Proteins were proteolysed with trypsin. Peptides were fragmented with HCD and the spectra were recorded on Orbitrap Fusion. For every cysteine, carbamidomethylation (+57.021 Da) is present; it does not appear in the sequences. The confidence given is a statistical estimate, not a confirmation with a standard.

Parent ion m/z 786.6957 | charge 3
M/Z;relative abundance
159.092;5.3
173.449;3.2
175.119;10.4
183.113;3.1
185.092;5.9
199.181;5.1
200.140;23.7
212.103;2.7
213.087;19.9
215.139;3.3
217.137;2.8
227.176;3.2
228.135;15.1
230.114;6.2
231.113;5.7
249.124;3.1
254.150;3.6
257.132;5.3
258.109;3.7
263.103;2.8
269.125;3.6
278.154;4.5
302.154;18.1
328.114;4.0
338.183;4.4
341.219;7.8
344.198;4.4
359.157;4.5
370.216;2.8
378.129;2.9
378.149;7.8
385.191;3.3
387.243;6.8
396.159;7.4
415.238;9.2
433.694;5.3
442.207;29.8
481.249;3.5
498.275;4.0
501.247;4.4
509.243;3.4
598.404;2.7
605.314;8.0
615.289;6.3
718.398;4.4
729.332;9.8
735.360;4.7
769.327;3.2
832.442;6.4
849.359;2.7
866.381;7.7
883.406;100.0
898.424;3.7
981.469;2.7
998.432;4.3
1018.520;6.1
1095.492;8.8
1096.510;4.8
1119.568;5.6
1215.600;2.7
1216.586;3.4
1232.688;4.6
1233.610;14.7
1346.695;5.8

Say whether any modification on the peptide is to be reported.
No, none.

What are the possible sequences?
IGMILTQEFDDPDPGNNYYR - 99%

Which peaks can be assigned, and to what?
175.119 = y1, 338.183 = y2, 501.247 = y3, 615.289 = y4, 729.332 = y5, 883.406 = y7, 442.207 = y7²⁺, 998.432 = y8, 1095.492 = y9, 302.154 = b3, 415.238 = b4, 769.327 = y6-NH3, 866.381 = y7-NH3, 433.694 = y7-NH3²⁺, 387.243 = a4, 185.092 = internal-DP-CO, 199.181 = internal-IL-CO, 212.103 = internal-TQ-H2O, 213.087 = internal-DP, 215.139 = internal-LT, 227.176 = internal-IL, 230.114 = internal-TQ, 258.109 = internal-QE, 263.103 = internal-FD, 269.125 = internal-PGN, 328.114 = internal-DDP, 359.157 = internal-TQE, 378.129 = internal-FDD